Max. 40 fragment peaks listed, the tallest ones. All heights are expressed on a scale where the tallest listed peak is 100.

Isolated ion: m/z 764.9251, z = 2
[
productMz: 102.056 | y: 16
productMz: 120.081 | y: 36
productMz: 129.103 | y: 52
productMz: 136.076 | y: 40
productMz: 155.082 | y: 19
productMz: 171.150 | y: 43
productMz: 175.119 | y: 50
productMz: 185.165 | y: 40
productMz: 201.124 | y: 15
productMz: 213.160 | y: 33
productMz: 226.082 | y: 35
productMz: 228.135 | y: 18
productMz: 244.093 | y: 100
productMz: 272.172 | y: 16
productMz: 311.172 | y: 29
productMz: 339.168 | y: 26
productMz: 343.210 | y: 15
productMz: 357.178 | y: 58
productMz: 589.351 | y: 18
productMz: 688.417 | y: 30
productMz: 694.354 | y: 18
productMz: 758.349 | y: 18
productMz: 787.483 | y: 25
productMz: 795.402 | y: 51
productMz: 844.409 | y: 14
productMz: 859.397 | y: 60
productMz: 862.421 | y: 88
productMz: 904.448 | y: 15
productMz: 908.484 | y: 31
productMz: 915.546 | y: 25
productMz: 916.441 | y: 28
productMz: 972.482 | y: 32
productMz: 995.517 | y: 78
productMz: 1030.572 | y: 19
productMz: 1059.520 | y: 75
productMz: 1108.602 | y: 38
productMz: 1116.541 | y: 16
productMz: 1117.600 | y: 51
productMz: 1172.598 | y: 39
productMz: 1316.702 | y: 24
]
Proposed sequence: LVAGASDGAVVVFAPR
Confidence: 0.99
Lower-ranked matches: -
Modifications: none
Mass error: -3.5 ppm
Cleavages seen: 10 of 15
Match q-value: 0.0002
Species: Trypanosoma brucei
Precursor neutral mass: 1527.836 Da
Peaks accounted for: {"y1": 175.119, "y2": 272.172, "y3": 343.210, "y5": 589.351, "y6": 688.417, "y7": 787.483, "y9": 915.546, "y10": 1030.572, "y11": 1117.600, "y14": 1316.702, "b2": 213.160, "a2": 185.165, "VAG internal": 228.135, "DGA internal": 244.093, "imm. F": 120.081}

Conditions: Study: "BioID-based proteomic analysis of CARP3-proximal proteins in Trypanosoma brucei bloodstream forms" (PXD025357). Species sampled: Trypanosoma brucei. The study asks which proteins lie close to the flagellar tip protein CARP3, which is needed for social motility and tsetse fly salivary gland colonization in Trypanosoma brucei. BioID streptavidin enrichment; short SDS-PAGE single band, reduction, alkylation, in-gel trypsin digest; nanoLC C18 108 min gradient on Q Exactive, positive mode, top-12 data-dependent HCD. Experimental condition: material: cells; time: bloodstream form. Enzymatic digestion was performed using trypsin. Run on Q Exactive. Multiply charged fragments may be listed at their singly charged m/z, since the data were charge-deconvoluted.